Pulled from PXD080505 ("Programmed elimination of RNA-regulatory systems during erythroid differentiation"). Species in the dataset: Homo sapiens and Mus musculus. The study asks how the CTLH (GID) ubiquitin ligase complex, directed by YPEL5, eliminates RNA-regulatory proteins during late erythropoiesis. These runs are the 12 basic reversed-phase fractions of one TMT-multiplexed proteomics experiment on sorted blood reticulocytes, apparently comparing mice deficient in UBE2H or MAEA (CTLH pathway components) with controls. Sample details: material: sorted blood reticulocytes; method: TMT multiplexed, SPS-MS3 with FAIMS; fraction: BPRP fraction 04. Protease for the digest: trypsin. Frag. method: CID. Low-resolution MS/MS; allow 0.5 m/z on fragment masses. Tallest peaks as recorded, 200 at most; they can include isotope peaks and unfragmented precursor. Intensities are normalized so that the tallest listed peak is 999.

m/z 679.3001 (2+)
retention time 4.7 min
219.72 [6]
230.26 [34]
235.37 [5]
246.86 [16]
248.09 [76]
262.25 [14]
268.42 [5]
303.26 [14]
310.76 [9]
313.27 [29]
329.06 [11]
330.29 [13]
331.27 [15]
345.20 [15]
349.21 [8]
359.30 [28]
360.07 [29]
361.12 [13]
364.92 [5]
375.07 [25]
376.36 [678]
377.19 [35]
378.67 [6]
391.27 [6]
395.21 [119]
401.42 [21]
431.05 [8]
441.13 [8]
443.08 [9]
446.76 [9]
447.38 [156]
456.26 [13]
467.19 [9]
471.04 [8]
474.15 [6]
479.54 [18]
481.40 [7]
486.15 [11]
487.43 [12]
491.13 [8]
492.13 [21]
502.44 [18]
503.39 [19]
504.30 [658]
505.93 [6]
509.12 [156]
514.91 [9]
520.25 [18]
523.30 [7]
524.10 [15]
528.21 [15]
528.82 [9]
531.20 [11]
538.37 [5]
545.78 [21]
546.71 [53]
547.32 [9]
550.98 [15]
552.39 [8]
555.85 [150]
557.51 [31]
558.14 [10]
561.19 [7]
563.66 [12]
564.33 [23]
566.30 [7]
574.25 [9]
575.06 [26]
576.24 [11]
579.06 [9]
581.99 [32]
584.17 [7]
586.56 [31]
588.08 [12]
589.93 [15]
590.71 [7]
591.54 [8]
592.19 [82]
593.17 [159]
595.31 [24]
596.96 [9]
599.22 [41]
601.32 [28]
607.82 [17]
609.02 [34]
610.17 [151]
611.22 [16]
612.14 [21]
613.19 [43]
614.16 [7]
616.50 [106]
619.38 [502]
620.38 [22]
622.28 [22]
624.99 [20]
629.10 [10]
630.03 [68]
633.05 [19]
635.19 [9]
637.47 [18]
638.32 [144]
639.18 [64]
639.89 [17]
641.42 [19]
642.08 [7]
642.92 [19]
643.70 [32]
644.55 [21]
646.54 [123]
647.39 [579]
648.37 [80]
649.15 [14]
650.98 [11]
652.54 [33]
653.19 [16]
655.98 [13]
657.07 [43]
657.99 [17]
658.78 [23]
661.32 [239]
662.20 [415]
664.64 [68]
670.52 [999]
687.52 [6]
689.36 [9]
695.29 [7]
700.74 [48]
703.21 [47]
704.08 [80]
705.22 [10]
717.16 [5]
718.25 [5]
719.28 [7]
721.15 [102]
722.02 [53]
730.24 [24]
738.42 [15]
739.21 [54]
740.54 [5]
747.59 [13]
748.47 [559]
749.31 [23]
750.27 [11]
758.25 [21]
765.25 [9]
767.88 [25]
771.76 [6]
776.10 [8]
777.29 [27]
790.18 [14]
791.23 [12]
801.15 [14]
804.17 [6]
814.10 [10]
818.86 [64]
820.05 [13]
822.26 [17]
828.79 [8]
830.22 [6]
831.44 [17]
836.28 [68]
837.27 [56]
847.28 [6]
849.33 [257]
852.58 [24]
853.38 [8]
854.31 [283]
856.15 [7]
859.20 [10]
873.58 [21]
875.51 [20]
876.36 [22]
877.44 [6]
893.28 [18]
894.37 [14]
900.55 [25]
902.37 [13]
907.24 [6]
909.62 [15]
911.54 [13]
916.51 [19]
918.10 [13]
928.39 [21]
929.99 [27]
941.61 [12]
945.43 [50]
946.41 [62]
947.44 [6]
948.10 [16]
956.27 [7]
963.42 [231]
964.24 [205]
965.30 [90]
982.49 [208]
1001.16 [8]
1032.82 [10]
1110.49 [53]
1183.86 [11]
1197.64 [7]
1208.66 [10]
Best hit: C(cam)SM(ox)NTEDGAK(tmt) [99%]
Mods: carbamidomethylation on C1, oxidation on M3 and a TMT 6/10/11-plex tag on K10
Elemental formula: C49[13C]4H89N14[15N]O22S2
Mass error: +0.3 ppm
Explained intensity: 56%
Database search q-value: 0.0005
Observed mass: 1356.586 Da
What each peak is: 248.09 = b2; 359.30 = y1-NH3; 376.36 = y1; 395.21 = b3; 447.38 = y2; 492.13 = b4-NH3; 504.30 = y3; 509.12 = b4; 555.85 = y8^2; 592.19 = b5-H2O; 593.17 = b5-NH3; 601.32 = y4-H2O; 610.17 = b5; 611.22 = b5 13C; 619.38 = y4; 620.38 = y4 13C; 670.52 = p-H2O^2; 721.15 = b6-H2O; 722.02 = b6-H2O 13C; 739.21 = b6; 748.47 = y5; 749.31 = y5 13C; 836.28 = b7-H2O; 849.33 = y6; 854.31 = b7; 945.43 = y7-H2O; 946.41 = y7-NH3; 947.44 = y7-NH3 13C; 963.42 = y7; 982.49 = b9; 1110.49 = y8